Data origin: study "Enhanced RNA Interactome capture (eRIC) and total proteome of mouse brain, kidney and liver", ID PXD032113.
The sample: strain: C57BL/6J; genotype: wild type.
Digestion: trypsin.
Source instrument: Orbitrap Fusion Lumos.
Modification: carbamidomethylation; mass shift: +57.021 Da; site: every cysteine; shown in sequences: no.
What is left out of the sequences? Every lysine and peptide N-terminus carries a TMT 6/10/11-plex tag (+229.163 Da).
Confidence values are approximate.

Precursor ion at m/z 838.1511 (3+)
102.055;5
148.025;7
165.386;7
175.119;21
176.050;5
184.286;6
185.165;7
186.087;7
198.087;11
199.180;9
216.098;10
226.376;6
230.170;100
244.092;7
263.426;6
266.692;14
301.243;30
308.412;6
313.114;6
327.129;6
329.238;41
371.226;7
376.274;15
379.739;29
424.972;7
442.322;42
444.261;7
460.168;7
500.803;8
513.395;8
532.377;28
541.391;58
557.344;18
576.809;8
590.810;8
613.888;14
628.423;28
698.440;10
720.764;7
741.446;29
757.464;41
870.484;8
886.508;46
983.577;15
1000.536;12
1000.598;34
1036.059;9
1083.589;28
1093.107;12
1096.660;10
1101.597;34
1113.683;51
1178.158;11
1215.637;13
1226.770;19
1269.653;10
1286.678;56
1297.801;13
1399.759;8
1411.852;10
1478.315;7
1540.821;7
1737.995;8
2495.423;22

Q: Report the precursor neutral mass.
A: Subtract 1.00728 from the m/z and multiply the result by 3: 2511.431 Da.

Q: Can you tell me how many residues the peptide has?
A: Peptide length = 18 residues.

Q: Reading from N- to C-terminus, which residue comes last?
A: R, arginine.

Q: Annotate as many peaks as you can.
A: y1+ at 175.119, y2+ at 532.377, y2++ at 266.692, y4++ at 379.739, y5++ at 444.261, y6+ at 1000.598, y6++ at 500.803, y7+ at 1113.683, y7++ at 557.344, y8+ at 1226.770, y8++ at 613.888, y9+ at 1297.801, y10+ at 1411.852, y16++ at 1036.059, b1+ at 329.238, b2+ at 442.322, b3+ at 541.391, b4+ at 628.423, b5+ at 757.464, b6+ at 886.508, b8+ at 1101.597, b9+ at 1215.637, b10+ at 1286.678, b11+ at 1399.759, y4-NH3+ at 741.446, y4-NH3++ at 371.226, y5-NH3+ at 870.484, y6-NH3+ at 983.577, y7-NH3+ at 1096.660, b8-H2O+ at 1083.589, b10-NH3+ at 1269.653, a1+ at 301.243, a3+ at 513.395, int NA at 186.087, int NT-H2O at 198.087, int NT at 216.098, int EN at 244.092, int SEEN at 460.168, Imm-E at 102.055, cleaved tag at 230.170

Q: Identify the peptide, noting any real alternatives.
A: VLVSEENTNAIIIEPEKR - 99%

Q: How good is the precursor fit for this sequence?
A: A theoretical m/z of 838.1511 puts the error at 0.0 ppm.